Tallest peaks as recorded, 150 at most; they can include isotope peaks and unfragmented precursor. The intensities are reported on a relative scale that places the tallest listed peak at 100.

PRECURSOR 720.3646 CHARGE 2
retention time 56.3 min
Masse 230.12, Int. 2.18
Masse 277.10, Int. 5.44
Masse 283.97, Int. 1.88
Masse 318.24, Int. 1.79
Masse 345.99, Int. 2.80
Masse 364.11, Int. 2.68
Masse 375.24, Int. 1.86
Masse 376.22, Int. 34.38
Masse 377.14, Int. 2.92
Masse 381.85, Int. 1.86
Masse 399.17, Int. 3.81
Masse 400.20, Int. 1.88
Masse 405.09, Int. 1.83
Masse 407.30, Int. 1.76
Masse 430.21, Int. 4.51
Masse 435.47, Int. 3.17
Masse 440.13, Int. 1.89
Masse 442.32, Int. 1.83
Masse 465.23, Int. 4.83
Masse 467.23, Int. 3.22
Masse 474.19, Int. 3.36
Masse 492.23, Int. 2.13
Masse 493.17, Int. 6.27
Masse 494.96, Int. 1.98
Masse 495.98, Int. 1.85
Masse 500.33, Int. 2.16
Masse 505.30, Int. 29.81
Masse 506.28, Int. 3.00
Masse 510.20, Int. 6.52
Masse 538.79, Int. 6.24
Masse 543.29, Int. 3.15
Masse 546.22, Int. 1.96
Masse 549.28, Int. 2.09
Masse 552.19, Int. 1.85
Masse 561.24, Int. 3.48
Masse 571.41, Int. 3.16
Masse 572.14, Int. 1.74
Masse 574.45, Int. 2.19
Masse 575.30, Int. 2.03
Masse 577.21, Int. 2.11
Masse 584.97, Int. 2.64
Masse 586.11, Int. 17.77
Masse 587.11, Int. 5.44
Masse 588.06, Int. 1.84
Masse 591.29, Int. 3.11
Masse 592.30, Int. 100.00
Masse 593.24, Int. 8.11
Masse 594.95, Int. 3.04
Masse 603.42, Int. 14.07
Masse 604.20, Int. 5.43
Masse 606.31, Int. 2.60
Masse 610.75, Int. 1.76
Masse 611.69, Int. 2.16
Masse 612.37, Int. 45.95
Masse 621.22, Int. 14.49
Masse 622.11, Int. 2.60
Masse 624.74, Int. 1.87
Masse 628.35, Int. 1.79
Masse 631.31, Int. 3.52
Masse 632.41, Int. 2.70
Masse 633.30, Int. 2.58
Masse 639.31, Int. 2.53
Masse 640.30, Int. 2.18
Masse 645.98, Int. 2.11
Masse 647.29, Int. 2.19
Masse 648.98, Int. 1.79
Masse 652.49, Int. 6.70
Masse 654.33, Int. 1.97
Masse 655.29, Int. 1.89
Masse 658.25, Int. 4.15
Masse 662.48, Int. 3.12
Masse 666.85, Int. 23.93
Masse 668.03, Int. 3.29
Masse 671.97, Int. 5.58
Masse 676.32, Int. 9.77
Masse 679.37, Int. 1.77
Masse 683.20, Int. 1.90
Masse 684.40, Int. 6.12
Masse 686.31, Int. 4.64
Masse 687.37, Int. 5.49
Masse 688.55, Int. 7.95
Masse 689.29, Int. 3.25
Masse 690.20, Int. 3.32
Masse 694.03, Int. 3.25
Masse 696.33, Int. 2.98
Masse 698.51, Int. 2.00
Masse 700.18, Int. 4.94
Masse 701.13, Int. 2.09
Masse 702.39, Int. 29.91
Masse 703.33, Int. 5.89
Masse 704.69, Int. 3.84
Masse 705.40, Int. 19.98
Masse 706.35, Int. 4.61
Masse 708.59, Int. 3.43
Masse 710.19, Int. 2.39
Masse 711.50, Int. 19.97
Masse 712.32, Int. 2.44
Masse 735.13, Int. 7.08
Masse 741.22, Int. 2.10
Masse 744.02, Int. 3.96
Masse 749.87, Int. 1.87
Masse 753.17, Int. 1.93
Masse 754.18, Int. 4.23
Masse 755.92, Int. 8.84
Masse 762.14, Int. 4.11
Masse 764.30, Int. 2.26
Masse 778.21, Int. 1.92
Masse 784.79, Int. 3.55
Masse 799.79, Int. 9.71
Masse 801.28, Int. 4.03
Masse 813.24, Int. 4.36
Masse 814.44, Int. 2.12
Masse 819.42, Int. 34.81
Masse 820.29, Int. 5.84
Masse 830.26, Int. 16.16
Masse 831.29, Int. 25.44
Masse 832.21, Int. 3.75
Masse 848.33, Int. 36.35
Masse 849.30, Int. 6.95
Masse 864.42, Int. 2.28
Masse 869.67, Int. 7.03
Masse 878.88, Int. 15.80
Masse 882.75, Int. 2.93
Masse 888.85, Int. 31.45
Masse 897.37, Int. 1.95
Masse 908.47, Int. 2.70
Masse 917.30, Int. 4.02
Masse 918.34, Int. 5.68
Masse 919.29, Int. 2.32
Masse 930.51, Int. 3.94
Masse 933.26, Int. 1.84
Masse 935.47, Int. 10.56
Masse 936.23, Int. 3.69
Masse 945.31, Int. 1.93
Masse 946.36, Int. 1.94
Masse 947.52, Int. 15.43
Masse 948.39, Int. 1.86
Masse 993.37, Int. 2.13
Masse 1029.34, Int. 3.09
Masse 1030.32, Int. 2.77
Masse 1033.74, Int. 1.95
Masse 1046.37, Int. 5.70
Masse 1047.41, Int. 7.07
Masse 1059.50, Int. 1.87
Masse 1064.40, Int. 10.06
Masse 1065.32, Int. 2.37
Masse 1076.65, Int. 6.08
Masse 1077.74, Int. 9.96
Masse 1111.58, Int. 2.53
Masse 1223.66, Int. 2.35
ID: SEFEQNLSEK(+229.16)
Match confidence: near certain, 99%
Also possible: -
PTMs: a TMT 6/10/11-plex tag on K10
Chemical formula: C59[13C]4H99N14[15N]O23
Calculated monoisotopic mass: 1438.7143 Da
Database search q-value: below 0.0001
Order taken from the database: S1-E2
Peak identities:
  376.22 y1+
  505.30 y2+
  592.30 y3+
  705.40 y4+
  819.42 y5+
  947.52 y6+
  1223.66 y8+
  612.37 y8++
  364.11 b3+
  493.17 b4+
  621.22 b5+
  848.33 b7+
  935.47 b8+
  1064.40 b9+
  687.37 y4-H2O+
  930.51 y6-NH3+
  603.42 y8-H2O++
  830.26 b7-H2O+
  831.29 b7-NH3+
  918.34 b8-NH3+
  1046.37 b9-H2O+
  1047.41 b9-NH3+
  711.50 prec-H2O++
  377.14 y1+ 13C
  506.28 y2+ 13C
  593.24 y3+ 13C
  622.11 b5+ 13C
  706.35 y4+ 13C
  820.29 y5+ 13C
  832.21 b7-NH3+ 13C
  849.30 b7+ 13C
  919.29 b8-NH3+ 13C
  948.39 y6+ 13C
  1065.32 b9+ 13C

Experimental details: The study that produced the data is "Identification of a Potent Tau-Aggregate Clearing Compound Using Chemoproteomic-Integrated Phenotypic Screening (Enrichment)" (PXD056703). Taxon: Homo sapiens. Sample conditions: strain: SH-SY5Y; material: cell lysate; extract: streptavidin enrichment of probe-labelled proteins. Proteins were digested with trypsin. Recorded with CID fragmentation (instrument: Orbitrap Fusion Lumos). Fragments were measured at unit resolution, so match them within 0.5 m/z.